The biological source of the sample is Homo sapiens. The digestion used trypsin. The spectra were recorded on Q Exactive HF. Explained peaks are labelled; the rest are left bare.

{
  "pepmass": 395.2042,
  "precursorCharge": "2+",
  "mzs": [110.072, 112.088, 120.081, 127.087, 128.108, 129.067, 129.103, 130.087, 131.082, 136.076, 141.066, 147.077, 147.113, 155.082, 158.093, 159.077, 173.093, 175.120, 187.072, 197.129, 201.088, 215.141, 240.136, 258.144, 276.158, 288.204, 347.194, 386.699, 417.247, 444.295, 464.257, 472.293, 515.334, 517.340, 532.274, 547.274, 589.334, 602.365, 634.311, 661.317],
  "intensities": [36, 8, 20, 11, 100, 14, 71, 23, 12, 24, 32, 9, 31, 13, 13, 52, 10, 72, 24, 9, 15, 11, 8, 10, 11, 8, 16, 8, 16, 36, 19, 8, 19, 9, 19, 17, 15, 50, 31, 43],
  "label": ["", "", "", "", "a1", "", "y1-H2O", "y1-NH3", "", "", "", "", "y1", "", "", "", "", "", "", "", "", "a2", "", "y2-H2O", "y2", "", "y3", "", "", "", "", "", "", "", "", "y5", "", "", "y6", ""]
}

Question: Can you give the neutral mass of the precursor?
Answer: 788.394 Da, calculated as (m/z − 1.00728) × 2.

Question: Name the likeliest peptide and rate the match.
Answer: (ac)-LSAEAEK
Confidence in the match: fairly high, 90%

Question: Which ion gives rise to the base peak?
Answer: The signal at m/z 128.108 corresponds to a1, namely the first residue (L), charge 1+, minus CO.